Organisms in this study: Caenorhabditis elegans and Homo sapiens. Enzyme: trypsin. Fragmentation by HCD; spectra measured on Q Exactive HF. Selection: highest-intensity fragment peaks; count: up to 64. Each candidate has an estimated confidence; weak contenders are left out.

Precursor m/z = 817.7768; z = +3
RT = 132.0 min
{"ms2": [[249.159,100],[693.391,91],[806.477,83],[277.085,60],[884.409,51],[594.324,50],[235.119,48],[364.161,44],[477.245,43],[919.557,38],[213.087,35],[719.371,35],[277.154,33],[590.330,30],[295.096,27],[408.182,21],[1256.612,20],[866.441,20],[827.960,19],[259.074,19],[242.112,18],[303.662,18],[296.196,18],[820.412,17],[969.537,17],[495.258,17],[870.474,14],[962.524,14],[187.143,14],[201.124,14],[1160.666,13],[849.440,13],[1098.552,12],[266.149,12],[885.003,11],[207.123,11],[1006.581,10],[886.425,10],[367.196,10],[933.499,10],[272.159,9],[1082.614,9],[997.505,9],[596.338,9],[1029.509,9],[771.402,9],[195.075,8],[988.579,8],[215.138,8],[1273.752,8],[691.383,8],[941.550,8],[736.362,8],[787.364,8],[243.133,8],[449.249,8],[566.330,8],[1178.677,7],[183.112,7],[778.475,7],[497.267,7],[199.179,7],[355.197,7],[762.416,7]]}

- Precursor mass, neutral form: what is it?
  Multiplying (m/z − 1.00728) by 3 gives a neutral mass of 2450.309 Da.

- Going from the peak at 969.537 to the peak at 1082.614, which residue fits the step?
  The gap amounts to 113.077; the matching residue is leucine or isoleucine (L/I) at residue mass 113.084.

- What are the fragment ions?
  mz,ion
295.096,y2 +EM(ox)
408.182,y3 +L
787.364,y6 +HEI
884.409,y7 +P
997.505,y8 +L
1098.552,y9 +T
1256.612,y11 +SA
277.154,b2 +YL
771.402,b7
870.474,b8 +V
969.537,b9 +V
1082.614,b10 +L
277.085,y2-H2O
933.499,y8-CH4SO
1178.677,b11-NH3
249.159,a2
266.149,int(PPA)
272.159,int(ISA)
364.161,int(PHE)
367.196,int(PPAT)
449.249,int(TLPH)
477.245,int(LPHE)
495.258,int(PPATQ)
497.267,int(PATQV)
590.330,int(PHEIL)
594.324,int(PPATQV)
596.338,int(PATQVV)
719.371,int(PHEILE)

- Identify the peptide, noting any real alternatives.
  YLPPATQVVLISATLPHEILEM(ox)
Confidence: 99%

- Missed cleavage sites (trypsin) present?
  The peptide contains none.

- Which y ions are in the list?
  y2, y3, y6, y7, y8, y9 and y11.

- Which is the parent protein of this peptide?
  Eukaryotic initiation factor 4A-III (EIF4A3, P38919, Homo sapiens), residues 207 to 228.